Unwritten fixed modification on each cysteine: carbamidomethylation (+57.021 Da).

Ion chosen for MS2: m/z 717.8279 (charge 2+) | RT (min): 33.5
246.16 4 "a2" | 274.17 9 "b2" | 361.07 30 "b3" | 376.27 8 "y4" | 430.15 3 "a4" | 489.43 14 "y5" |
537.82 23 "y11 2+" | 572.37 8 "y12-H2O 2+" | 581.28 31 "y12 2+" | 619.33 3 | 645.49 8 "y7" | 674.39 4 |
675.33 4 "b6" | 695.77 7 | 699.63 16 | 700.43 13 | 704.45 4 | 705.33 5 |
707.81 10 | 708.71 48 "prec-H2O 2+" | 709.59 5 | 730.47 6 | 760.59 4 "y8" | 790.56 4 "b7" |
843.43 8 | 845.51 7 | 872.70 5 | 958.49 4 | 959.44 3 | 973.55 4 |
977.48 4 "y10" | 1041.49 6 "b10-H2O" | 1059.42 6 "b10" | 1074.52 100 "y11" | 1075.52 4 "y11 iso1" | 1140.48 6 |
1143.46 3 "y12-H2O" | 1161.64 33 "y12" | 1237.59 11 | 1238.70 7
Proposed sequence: CLSPGCDGVLGSGR
Estimated probability: 99%
Modified residues: only the fixed ones
Precursor error: +1.5 ppm
Explained intensity: 74%
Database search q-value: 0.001
Order not shown by the fragments: C1-L2, G5-C6, G8-V9, G11-R14

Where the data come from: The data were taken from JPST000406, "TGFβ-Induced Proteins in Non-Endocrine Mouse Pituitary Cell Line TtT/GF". Species of origin: Mus musculus. Sample conditions: strain: TtT/GF; material: cultured cells; silac mix: vehicle (light) and TGFβ (heavy); fraction: fraction 8. The protease used was trypsin. The peptides were measured on LTQ Orbitrap. MS2 resolution: low (0.5 m/z tolerance).